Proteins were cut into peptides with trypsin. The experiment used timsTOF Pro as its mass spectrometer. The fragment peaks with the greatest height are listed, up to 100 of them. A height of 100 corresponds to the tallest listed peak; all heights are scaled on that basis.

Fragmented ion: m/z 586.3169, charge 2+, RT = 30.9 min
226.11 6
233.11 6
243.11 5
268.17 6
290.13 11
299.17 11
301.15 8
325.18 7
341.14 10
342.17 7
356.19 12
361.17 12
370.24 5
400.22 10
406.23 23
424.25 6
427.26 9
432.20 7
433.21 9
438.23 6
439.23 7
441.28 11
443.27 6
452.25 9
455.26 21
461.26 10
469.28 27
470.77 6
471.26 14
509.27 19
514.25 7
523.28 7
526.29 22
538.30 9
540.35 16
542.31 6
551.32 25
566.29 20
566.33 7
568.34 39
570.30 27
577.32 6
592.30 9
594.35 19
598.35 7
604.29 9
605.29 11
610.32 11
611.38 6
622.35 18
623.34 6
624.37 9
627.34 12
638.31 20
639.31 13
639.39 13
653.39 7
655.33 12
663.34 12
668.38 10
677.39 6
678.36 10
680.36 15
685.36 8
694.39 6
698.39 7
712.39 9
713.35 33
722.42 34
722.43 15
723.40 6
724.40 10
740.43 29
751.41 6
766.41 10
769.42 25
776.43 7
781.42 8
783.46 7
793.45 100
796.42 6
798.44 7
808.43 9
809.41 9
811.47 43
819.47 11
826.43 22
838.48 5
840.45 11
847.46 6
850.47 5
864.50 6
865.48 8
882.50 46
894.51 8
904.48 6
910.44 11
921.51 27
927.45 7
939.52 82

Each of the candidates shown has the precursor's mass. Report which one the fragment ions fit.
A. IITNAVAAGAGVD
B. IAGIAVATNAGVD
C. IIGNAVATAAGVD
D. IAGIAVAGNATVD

(C)
Ion types: b and y; matched: 6 for A, 6 for B, 12 for C and 4 for D.

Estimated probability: 99%
Matched peaks: 233.11 -> y2, 243.11 -> int GNA, 290.13 -> y3, 299.17 -> int AAGV, 301.15 -> int TAAG, 342.17 -> int GNAV, 356.19 -> int IGNA, 361.17 -> y4, 432.20 -> y5, 441.28 -> a5, 452.25 -> b5-NH3, 469.28 -> b5, 540.35 -> a6, 551.32 -> b6-NH3, 568.34 -> b6, 577.32 -> p-H2O++, 604.29 -> y7, 611.38 -> a7, 622.35 -> b7-NH3, 639.39 -> b7, 685.36 -> y8-H2O, 722.42 -> b8-H2O, 723.40 -> b8-NH3, 740.43 -> b8, 793.45 -> b9-H2O, 811.47 -> b9, 864.50 -> b10-H2O, 865.48 -> b10-NH3, 882.50 -> b10, 921.51 -> b11-H2O, 927.45 -> y11-H2O, 939.52 -> b11